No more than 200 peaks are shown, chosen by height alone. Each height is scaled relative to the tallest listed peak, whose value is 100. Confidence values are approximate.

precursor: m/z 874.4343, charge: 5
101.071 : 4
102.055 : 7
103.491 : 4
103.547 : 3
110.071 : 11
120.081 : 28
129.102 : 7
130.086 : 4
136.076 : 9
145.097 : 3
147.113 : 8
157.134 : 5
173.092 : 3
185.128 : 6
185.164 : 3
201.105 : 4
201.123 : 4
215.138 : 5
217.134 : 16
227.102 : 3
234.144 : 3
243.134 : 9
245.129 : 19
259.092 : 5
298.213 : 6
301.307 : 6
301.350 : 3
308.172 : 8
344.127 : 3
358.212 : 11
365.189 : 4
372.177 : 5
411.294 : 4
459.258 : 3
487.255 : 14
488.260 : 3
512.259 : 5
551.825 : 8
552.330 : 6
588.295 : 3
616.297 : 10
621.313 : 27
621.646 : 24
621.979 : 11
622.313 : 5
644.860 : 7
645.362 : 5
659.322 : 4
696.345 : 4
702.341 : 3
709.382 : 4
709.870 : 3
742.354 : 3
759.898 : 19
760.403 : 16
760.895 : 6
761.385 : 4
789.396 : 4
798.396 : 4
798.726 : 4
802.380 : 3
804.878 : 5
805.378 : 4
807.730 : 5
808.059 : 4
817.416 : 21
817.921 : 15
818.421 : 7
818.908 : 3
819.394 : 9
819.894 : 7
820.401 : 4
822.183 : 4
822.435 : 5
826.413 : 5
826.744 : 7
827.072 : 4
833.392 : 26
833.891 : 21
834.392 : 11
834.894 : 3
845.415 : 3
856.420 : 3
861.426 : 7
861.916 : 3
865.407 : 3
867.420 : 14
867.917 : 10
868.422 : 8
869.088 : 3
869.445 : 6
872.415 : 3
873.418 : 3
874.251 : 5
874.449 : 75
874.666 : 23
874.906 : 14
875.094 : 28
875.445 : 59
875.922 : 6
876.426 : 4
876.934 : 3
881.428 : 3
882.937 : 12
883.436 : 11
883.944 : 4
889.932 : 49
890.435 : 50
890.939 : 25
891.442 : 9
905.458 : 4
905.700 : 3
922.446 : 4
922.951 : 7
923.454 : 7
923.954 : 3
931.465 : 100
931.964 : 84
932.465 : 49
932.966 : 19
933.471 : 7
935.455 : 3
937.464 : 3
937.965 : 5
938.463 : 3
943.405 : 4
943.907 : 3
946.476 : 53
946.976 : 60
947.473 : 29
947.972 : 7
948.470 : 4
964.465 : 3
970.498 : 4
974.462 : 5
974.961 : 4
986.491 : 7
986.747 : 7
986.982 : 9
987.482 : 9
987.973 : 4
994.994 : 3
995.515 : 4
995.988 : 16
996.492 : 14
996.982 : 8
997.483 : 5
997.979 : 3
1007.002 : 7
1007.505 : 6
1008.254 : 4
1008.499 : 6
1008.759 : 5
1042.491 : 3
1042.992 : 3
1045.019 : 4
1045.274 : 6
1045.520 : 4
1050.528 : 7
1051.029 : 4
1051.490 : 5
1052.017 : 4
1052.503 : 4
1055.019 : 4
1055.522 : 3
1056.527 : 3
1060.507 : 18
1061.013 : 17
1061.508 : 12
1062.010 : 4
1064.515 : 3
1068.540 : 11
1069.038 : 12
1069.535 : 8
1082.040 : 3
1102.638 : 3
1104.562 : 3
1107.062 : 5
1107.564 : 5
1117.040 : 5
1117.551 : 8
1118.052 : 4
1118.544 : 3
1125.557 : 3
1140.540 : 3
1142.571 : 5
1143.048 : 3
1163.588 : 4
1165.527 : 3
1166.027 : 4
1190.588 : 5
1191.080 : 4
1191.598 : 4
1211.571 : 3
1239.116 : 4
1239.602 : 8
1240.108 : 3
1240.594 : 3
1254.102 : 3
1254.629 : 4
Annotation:
931.465: y16(2+)
931.964: y16(2+)+i
946.976: b17(2+)+i
946.476: b17(2+)
890.435: b16(2+)+i
889.932: b16(2+)
932.465: y16(2+)+2i
947.473: b17(2+)+2i
120.081: Imm-F
621.313: y16(3+)
833.392: b15(2+)
890.939: b16(2+)+2i
621.646: y16(3+)+i
833.891: b15(2+)+i
817.416: y14(2+)
759.898: y13(2+)
932.966: y16(2+)+3i
245.129: internal PF
1060.507: y18(2+)
1061.013: y18(2+)+i
995.988: y17(2+)
760.403: y13(2+)+i
217.134: internal PF-CO
817.921: y14(2+)+i
487.255: internal PFLE
996.492: y17(2+)+i
1069.038: b19(2+)+i
1061.508: y18(2+)+2i
882.937: y15(2+)
358.212: internal LPF
621.979: y16(3+)+2i
1068.540: b19(2+)
834.392: b15(2+)+2i
110.071: Imm-H
883.436: y15(2+)+i
616.297: internal PFLEE
986.982: y17-H2O(2+)
987.482: y17-H2O(2+)+i
243.134: internal LE
891.442: b16(2+)+3i
147.113: y1
551.825: y9(2+)
308.172: b3
1069.535: b19(2+)+2i
1117.551: y19(2+)+i
947.972: b17(2+)+3i
818.421: y14(2+)+2i
644.860: y11(2+)
922.951: y16-NH3(2+)
986.491: b18-NH3(2+)
826.744: y21(3+)+i
102.055: Imm-E
923.454: y16-NH3(2+)+i
129.102: y1-H2O
552.330: y9(2+)+i
826.413: y21(3+)
937.965: b17-NH3(2+)
1051.490: y18-H2O(2+)
622.313: y16(3+)+3i
512.259: b5
259.092: internal EE
1117.040: y19(2+)
1190.588: y20(2+)
372.177: internal LEE
645.362: y11(2+)+i
215.138: internal LE-CO
130.086: y1-NH3
883.944: y15(2+)+2i
709.382: y12(2+)
1118.052: y19(2+)+2i
365.189: b4
827.072: y21(3+)+2i
1239.116: y21(2+)
922.446: y16-H2O(2+)
101.071: Imm-Q
1062.010: y18(2+)+3i
1191.080: y20(2+)+i
659.322: b6
937.464: b17-H2O(2+)
938.463: b17-NH3(2+)+i
1254.102: b22(2+)
702.341: b13(2+)
227.102: internal EP
1102.638: y9
881.428: b16-NH3(2+)
834.894: b15(2+)+3i
994.994: b18(2+)
173.092: internal AT
344.127: internal PMD
145.097: internal AT-CO
742.354: b7-H2O
1118.544: y19(2+)+3i
923.954: y16-NH3(2+)+2i
488.260: internal PFLE+i
Peptide: AVHGFFTSNNATRDFLLPFLEEPMDTEADLQFRPRTGK - 0.99
Molecular formula: C196H295N53O59S; Monoisotopic mass: 4367.1433 Da; Error: -1.9 ppm; Explained intensity: 65%; Bonds covered: 20 of 37; Protein's organism: Mus musculus; Neutral mass: 4367.135 Da; Residues whose order the peaks leave open: A1-H3, T7-R13, D14-F15, A28-D29, L30-G37

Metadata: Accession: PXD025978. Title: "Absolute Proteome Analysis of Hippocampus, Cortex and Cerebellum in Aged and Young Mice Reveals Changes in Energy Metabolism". The sample derives from Mus musculus. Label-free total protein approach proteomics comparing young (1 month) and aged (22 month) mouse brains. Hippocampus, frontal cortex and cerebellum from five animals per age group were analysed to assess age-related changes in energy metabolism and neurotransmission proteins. Experimental condition: strain: C57BL/10J; extract: SDS lysate, MED FASP LysC and trypsin digest. Protein digestion was performed with trypsin. Spectra were recorded on Q Exactive HF using HCD fragmentation.